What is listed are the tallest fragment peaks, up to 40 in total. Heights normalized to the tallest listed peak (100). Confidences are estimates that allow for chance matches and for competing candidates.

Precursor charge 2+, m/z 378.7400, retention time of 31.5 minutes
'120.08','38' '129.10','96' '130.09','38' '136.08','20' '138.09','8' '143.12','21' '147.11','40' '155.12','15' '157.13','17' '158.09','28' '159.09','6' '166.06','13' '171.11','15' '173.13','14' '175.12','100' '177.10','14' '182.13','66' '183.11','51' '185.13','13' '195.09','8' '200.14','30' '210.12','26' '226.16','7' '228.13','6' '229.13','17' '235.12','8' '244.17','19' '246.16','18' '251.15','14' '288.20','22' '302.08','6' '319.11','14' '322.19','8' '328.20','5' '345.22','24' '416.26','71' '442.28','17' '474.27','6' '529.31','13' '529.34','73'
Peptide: QVIAVAR
Confidence: near certain, 99%
Mods: none
Chemical formula: C33H61N11O9
Monoisotopic mass: 755.4654 Da
Intensity explained: 39%
Cleavages seen: 5 of 6
Residues the ladder does not order: Q1-V2
Explained peaks: 175.12 (y1), 529.34 (y5), 416.26 (y4), 200.14 (a2), 158.09 (y1-NH3), 210.12 (b2-H2O), 345.22 (y3), 246.16 (y2), 229.13 (y2-NH3), 228.13 (b2), 328.20 (y3-NH3)

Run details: organism=Mus musculus. Experimental condition: strain: Neuro-2a; material: cell lysate pulldown; genotype: GFP-ataxin-1[85Q] expression; treatment: arsenite; dose: 300 uM; time: 1 h arsenite after 24 h transfection; extract: GFP-trap pulldown. The peptides result from digestion with trypsin. The instrument used was Q Exactive.